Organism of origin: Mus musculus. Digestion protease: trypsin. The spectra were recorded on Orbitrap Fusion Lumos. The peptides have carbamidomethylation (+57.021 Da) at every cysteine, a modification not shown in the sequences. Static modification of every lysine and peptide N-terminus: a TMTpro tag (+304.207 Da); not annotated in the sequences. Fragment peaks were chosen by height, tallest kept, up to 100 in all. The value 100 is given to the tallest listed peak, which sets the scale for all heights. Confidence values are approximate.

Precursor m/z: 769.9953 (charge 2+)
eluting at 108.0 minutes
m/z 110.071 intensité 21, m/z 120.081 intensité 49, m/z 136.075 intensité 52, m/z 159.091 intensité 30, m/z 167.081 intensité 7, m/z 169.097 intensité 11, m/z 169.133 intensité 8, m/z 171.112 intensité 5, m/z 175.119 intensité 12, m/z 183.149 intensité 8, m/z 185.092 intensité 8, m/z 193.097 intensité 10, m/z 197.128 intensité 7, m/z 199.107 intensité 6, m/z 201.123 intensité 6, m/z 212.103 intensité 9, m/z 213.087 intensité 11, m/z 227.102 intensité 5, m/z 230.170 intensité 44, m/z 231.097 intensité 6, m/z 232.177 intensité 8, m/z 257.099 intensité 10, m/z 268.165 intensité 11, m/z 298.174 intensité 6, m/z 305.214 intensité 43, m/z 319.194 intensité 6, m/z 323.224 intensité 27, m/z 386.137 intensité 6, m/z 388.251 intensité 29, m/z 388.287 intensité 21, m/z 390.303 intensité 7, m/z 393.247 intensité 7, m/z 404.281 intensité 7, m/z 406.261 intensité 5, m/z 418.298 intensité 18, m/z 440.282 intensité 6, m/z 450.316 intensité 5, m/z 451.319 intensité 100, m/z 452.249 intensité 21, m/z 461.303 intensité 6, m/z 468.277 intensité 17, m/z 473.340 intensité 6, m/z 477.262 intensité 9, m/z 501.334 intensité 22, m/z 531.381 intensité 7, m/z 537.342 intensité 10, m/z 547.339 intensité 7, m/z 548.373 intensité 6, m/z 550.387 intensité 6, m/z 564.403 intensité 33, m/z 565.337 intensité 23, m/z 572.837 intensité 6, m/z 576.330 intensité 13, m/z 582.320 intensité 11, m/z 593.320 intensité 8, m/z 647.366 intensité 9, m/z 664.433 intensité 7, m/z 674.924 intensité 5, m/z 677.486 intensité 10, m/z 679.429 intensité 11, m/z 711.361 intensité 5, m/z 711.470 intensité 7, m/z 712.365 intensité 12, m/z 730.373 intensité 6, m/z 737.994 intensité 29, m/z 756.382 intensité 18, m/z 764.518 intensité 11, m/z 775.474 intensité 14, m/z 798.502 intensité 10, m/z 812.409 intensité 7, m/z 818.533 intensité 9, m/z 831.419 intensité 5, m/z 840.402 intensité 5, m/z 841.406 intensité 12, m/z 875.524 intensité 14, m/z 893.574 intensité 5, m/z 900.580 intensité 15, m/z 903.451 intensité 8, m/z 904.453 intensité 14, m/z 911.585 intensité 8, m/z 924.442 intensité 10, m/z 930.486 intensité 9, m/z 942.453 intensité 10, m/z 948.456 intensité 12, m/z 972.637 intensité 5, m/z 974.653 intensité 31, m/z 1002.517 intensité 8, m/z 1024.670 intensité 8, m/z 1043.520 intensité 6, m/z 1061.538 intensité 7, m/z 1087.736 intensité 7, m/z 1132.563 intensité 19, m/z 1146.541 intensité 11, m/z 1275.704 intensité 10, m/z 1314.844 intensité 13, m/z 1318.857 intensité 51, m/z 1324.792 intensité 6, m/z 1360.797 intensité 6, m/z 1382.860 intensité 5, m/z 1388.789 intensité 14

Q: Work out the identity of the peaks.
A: 451.319 (y1 +K) | 564.403 (y2 +L) | 677.486 (y3 +L) | 764.518 (y4 +S) | 974.653 (y6 +PL) | 1087.736 (y7 +L) | 452.249 (b1 +M[+15.9949]) | 565.337 (b2 +L) | 775.474 (b4 +PL) | 501.334 (b2-CH4SO) | 711.470 (b4-CH4SO) | 798.502 (b5-CH4SO) | 911.585 (b6-CH4SO) | 1024.670 (b7-CH4SO) | 537.342 (a2) | 737.994 (parent-CH4SO++) | 305.214 (intact tag)

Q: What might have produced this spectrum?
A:
* M[+15.9949]LPLSLLK (prob. 0.99)

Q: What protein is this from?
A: U6 snRNA-associated Sm-like protein LSm4 (Lsm4, Q9QXA5), residues 1 to 8.

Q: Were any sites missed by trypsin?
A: None.

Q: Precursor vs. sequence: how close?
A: Using the theoretical m/z of 769.9954, one obtains an error of -0.1 ppm.

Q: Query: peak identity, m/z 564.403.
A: Assignment for m/z 564.403: y2, i.e. the last 2 residues (LK), charge 1+.